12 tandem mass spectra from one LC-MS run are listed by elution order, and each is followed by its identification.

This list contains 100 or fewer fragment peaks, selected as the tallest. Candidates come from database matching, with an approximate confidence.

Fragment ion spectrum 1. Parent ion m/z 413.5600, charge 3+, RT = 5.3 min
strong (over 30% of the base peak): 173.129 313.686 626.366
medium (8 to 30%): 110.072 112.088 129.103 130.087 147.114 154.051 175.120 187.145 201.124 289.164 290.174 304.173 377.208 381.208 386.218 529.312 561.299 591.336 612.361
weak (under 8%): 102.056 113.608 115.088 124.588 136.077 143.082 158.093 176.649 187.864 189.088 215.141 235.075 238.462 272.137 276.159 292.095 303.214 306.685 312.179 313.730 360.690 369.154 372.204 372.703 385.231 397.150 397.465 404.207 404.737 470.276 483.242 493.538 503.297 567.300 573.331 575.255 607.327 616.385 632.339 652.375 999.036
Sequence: LRAEHAGETVR [0.90]
Mass error: +4.4 ppm
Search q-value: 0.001
Species: Acididesulfobacillus acetoxydans
Precursor neutral mass: 1237.658 Da
Ions assigned:
y1 175.120
b5^2 304.173
H immonium 110.072
y5 561.299
R-17 immonium 112.088
y6 632.339
b4 470.276
y1-17 158.093
b5 607.327
E immonium 102.056
b9^2 483.242

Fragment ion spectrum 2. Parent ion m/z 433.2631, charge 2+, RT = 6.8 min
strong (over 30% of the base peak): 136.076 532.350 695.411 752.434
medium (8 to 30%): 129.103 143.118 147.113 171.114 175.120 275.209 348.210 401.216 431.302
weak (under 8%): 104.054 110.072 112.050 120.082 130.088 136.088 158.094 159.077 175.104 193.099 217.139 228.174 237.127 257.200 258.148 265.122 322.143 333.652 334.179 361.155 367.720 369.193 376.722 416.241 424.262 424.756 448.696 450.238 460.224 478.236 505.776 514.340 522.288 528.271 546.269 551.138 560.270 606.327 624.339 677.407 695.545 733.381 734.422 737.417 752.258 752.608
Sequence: LGYTGVKK [0.99]
Mass error: +5.5 ppm
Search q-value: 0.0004
Species: Acididesulfobacillus acetoxydans
Precursor neutral mass: 864.512 Da
Ions assigned:
y7 752.434
Y immonium 136.076
y5 532.350
y6 695.411
y1-18 129.103
y4 431.302
y2 275.209
b2 171.114
y1 147.113
y6^2 348.210
a2 143.118
y7^2 376.722
y7-18 734.422
y1-17 130.088
parent-18^2 424.262
YT-28 internal 237.127
GYT internal 322.143
YT internal 265.122
TGV internal 258.148
y7-18^2 367.720
parent-17^2 424.756
y2-18 257.200
y6-18 677.407
b3 334.179
y5-18 514.340
VK internal 228.174
TG internal 159.077

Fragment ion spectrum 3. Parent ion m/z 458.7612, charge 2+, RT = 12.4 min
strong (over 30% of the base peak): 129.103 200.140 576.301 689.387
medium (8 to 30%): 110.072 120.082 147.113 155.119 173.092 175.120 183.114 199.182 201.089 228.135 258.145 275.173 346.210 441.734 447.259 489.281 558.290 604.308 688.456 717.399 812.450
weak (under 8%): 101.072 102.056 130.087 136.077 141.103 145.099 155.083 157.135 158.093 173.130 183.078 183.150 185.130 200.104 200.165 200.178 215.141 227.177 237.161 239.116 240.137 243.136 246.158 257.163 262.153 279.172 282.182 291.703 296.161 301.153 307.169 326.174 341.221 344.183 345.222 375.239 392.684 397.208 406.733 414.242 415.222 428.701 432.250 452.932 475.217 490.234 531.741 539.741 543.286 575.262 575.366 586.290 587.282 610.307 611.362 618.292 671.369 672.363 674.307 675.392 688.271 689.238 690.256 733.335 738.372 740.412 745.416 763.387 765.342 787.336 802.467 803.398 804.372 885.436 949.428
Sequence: NLLETAQK [0.99]
Mass error: +5.8 ppm
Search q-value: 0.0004
Species: Acididesulfobacillus acetoxydans
Precursor neutral mass: 915.508 Da
Ions assigned:
a2 200.140
y6 689.387
y1-18 129.103
y5 576.301
b2 228.135
y4 447.259
LL-28 internal 199.182
y1 147.113
TA internal 173.092
y5-18 558.290
y3 346.210
y2-17 258.145
y2 275.173
b3 341.221
y7 802.467
LL internal 227.177
Q immonium 101.072
LE internal 243.136
TA-18 internal 155.083
y2-18 257.163
y6-18 671.369
TAQ internal 301.153
y1-17 130.087
E immonium 102.056
AQ internal 200.104
LET internal 344.183
LET-18 internal 326.174
y6-17 672.363
LE-28 internal 215.141
LETA internal 415.222
TA-28 internal 145.099

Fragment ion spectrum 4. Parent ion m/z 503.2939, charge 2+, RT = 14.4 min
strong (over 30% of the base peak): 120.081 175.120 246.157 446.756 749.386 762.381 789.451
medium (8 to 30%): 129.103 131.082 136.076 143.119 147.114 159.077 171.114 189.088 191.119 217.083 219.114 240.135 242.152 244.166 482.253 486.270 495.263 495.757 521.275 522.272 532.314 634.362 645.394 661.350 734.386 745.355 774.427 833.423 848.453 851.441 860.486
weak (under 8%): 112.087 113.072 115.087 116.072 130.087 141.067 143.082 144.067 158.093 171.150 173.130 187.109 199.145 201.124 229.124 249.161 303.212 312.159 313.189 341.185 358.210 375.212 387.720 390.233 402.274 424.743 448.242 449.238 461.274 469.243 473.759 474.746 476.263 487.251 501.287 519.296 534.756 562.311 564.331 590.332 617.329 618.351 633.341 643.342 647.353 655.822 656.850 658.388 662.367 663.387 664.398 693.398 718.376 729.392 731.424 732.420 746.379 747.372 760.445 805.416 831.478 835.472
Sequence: AVAAAGYKVVG [0.90]
Mass error: +7.7 ppm
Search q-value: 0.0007
Species: Acididesulfobacillus acetoxydans
Precursor neutral mass: 1004.573 Da
Ions assigned:
a2 143.119
b2 171.114
Y immonium 136.076
b3 242.152
b4 313.189
b9 831.478
y7 693.398
y9 835.472
y4 402.274
Probable co-eluting peptide: DTLRFEAR [z=2] - y1 175.120, b2 217.083, y2 246.157, b4 486.270, y4 522.272, b5 633.341, b6 762.381, b7 833.423

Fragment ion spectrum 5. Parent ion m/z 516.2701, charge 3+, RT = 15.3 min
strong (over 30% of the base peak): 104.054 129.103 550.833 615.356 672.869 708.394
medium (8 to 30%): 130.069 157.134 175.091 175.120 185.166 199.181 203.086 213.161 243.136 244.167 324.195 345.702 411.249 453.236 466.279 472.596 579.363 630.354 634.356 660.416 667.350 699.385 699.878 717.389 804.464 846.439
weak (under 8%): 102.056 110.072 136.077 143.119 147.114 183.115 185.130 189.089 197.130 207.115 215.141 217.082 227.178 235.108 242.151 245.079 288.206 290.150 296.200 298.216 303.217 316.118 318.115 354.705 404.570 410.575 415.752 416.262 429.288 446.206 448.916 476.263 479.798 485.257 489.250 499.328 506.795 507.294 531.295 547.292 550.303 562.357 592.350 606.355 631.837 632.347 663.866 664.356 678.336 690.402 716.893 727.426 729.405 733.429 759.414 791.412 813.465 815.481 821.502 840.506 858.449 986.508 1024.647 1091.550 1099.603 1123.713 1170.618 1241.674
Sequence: MADEAAKLTGLRDR [0.90]
Mass error: -3.1 ppm
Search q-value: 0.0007
Species: Acididesulfobacillus acetoxydans
Precursor neutral mass: 1545.788 Da
Ions assigned:
y13^2 708.394
y12^2 672.869
M immonium 104.054
y11^2 615.356
y10^2 550.833
y1 175.120
a2 175.091
y13^3 472.596
b2 203.086
y13-17^2 699.878
y6-18 699.385
y12-17^2 664.356
y12^3 448.916
DE-28 internal 217.082
b3 318.115
LT internal 215.141
y8^2 479.798
ADE internal 316.118
b13-17^2 678.336
y11-18^2 606.355
y12-18^2 663.866
y7^2 415.752
y2 290.150
y9-17^2 506.795
DE internal 245.079
LT-18 internal 197.130
E immonium 102.056
y7-17 813.465
y11^3 410.575
Probable co-eluting peptide: IVAYIQEHYGKPK [z=3] - y1 147.114, b2 213.161, y2 244.167, y4 429.288, y5 592.350, y6 729.405, y7 858.449, y8 986.508, y9 1099.603

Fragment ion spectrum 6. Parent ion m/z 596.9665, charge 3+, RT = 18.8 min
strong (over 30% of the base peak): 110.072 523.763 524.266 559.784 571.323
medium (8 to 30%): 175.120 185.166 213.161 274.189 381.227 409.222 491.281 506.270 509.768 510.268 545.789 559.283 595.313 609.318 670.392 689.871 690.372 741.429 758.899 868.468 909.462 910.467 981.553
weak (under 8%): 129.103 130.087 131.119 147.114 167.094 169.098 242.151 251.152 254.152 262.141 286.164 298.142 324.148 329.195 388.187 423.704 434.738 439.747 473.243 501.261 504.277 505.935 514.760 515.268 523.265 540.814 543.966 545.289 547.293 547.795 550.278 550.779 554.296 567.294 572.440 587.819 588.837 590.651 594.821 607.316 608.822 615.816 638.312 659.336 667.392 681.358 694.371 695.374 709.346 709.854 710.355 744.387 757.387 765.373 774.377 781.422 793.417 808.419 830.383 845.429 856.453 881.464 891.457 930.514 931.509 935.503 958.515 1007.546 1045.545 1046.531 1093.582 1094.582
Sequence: LQETSGGSALTHSLMEK [0.99]
Mass error: +3.0 ppm
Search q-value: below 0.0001
Species: Acididesulfobacillus acetoxydans
Precursor neutral mass: 1787.878 Da
Ions assigned:
H immonium 110.072
b5 559.283
y9-18^2 506.270
b2 242.151
y9^2 515.268
y1-18 129.103
y1 147.114
y13^2 659.336
y7 845.429
y6 744.387
y15-18^2 765.373
y10-17^2 13C 550.779
b15^2 757.387
y15^2 774.377
y14^2 13C 710.355
y12^2 615.816
y14^2 709.854
y1-17 130.087
y5 607.316
y10-17^2 550.278
y8 958.515
Probable co-eluting peptide: GTLHWVSAGHAVPAEVR [z=3] - y1 175.120, y2 274.189, b4 409.222, y5 571.323, y6 670.392, b6 694.371, y7 741.429, b9 909.462, y11 1093.582

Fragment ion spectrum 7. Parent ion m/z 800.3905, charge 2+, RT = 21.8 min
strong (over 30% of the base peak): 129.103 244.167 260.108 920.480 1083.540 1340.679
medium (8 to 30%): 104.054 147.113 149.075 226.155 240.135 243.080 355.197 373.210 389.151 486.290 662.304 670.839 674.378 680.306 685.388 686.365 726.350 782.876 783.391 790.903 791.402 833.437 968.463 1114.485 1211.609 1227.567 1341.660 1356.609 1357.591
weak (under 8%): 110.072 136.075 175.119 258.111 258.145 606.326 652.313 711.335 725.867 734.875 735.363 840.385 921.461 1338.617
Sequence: MQEKYSFAEIEPK [0.99]
Mass error: +0.9 ppm
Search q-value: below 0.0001
Species: Acididesulfobacillus acetoxydans
Precursor neutral mass: 1598.766 Da
Ions assigned:
y2 244.167
y9 1083.540
y1-18 129.103
y8 920.480
b2 260.108
y11 1340.679
M immonium 104.054
b3 389.151
y3-18 355.197
EK-18 internal 240.135
b11 1356.609
y2-18 226.155
b9 1114.485
y1 147.113
y12-17^2 726.350
y10 1211.609
b5 680.306
b10 1227.567
y3 373.210
y11^2 670.839
b2-17 243.080
y6 686.365
y7 833.437
b5-18 662.304
y4 486.290
EK internal 258.145
y12^2 734.875
b11-18 1338.617
y12-18^2 725.867
y10^2 606.326
a5 652.313
QE internal 258.111
Y immonium 136.075

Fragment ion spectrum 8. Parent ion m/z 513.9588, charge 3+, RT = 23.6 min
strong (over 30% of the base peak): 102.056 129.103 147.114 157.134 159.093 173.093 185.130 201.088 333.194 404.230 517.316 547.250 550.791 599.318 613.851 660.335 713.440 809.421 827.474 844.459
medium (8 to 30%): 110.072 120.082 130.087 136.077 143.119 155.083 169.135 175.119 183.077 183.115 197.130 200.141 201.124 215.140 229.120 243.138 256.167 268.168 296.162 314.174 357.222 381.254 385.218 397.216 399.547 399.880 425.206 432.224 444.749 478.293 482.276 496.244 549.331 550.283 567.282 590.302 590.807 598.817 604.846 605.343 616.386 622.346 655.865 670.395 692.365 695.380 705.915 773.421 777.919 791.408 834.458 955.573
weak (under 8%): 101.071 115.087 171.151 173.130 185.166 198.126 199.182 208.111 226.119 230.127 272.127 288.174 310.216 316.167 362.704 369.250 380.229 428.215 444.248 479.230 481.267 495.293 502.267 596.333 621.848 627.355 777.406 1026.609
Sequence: EAIEAAKNPVLAWK [0.99]
Mass error: +5.8 ppm
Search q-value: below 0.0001
Species: Acididesulfobacillus acetoxydans
Precursor neutral mass: 1538.855 Da
Ions assigned:
y4 517.316
y1-18 129.103
y6 713.440
b8-18 809.421
y2 333.194
a2 173.093
W immonium 159.093
b2 201.088
y11^2 613.851
y3 404.230
AI internal 185.130
y7 827.474
AI-28 internal 157.134
y1 147.114
a1 102.056
y11-17^2 605.343
b5-18 496.244
y6^2 357.222
y10^2 549.331
b3-18 296.162
b2-18 183.077
b3 314.174
PV-28 internal 169.135
y5 616.386
y11-18^2 604.846
y12^2 670.395
y1-17 130.087
AK internal 200.141
IE-28 internal 215.140
IE internal 243.138
PVLA internal 381.254
b6-18 567.282
PV internal 197.130
b4-18 425.206
y8 955.573
b7-18 695.380
y13^2 705.915
y8^2 478.293
y2-17 316.167
EAA internal 272.127
y9 1026.609
PVL internal 310.216

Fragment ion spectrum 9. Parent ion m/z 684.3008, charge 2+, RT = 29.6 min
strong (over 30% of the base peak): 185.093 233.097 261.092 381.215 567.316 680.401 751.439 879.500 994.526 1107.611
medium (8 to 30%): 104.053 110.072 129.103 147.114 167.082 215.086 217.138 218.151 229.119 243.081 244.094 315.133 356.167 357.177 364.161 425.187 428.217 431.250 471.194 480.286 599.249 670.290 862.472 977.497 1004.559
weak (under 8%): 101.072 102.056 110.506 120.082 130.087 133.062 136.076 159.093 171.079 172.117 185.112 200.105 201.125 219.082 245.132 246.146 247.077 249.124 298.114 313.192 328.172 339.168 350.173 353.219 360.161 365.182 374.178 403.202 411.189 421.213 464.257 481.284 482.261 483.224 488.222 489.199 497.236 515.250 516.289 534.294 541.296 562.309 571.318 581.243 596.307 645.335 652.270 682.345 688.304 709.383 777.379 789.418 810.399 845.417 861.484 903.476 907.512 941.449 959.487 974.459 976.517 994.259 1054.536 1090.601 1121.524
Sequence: DMFEYYEATAK [0.90]
Mass error: +8.7 ppm
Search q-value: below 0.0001
Species: Acididesulfobacillus acetoxydans
Precursor neutral mass: 1366.587 Da
Ions assigned:
y2 218.151
y1 147.114
y1-18 129.103
M immonium 104.053
a2 219.082
y2-17 201.125
y7 845.417
y1-17 130.087
F immonium 120.082
E immonium 102.056
y8 974.459
y9 1121.524
y6 682.345
Y immonium 136.076
b2 247.077
Probable co-eluting peptide: EMLDQALSVYAK [z=2] - b2 261.092, b3 374.178, y3 381.215, y4 480.286, y5 567.316, y6 680.401, b6 688.304, y7 751.439, y8 879.500, y9 994.526, y10 1107.611

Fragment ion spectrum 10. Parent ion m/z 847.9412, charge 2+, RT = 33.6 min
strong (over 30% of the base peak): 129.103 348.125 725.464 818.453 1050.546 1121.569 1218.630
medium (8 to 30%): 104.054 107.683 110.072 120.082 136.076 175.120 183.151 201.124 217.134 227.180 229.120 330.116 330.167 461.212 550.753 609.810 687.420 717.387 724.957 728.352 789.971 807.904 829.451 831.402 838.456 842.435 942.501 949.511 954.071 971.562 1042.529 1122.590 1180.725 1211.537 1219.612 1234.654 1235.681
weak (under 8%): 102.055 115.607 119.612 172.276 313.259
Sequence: MSEILATMPGAAYIAR [0.90]
Mass error: +8.7 ppm
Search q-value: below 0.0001
Species: Acididesulfobacillus acetoxydans
Precursor neutral mass: 1693.868 Da
Ions assigned:
y8 818.453
y11 1121.569
y10 1050.546
b3 348.125
y9 949.511
b3-18 330.116
y12 1234.654
y1 175.120
b7-18 728.352
b4 461.212
M immonium 104.054
SEI internal 330.167
Y immonium 136.076
E immonium 102.055

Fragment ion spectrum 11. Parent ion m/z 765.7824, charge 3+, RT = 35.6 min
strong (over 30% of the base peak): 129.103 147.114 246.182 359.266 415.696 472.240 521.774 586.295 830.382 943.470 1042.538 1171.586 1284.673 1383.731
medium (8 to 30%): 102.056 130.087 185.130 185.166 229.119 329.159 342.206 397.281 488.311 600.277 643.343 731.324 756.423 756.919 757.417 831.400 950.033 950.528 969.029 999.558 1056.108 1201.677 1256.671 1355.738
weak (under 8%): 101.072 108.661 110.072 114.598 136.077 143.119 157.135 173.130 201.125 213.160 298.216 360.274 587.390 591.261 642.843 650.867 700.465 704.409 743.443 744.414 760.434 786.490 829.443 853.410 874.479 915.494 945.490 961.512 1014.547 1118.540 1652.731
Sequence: LALVLKDLEEKQEDLQALVK [0.90]
Mass error: +6.8 ppm
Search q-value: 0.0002
Species: Acididesulfobacillus acetoxydans
Precursor neutral mass: 2294.325 Da
Ions assigned:
y1 147.114
y2 246.182
y1-18 129.103
y3 359.266
y1-17 130.087
b2 185.130
b17^2 969.029
y16^2 13C 950.528
y18^2 1056.108
E immonium 102.056
b4 397.281
y16^2 950.033
y17^2 999.558
y14^2 829.443
Q immonium 101.072
y11^2 650.867
b3 298.216
a2 157.135
y18^3 704.409
y7 786.490
Probable co-eluting peptide: RGDAAEMVLVELVK [z=2] - b3 329.159, y4 488.311, b6 600.277, y6 700.465, b7 731.324, b8 830.382, b9 943.470, b10 1042.538, b11 1171.586, b12 1284.673, b13 1383.731

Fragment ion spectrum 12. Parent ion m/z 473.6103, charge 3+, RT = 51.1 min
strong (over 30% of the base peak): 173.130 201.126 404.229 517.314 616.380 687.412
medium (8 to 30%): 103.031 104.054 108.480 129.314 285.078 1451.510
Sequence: SLVTSMLAVLTQR [0.90]
Mass error: +9.0 ppm
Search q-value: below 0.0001
Precursor neutral mass: 1417.809 Da
Ions assigned:
y4 517.314
y3 404.229
a2 173.130
y6 687.412
y5 616.380
b2 201.126
M immonium 104.054

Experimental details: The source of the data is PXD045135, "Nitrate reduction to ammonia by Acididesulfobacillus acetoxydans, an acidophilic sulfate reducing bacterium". Origin (species): Acididesulfobacillus acetoxydans. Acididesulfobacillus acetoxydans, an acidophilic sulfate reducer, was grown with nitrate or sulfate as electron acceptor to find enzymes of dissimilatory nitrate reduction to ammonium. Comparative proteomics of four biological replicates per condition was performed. Recorded for this sample: strain: DSM 29876; material: cells; medium: anoxic basal medium with glycerol and yeast extract; time: mid-exponential phase; treatment: nitrate as electron acceptor (20 mM nitrate). The peptides come from proteins digested with trypsin. Mass spectrometer: Orbitrap Exploris 480. Fragmentation method: HCD.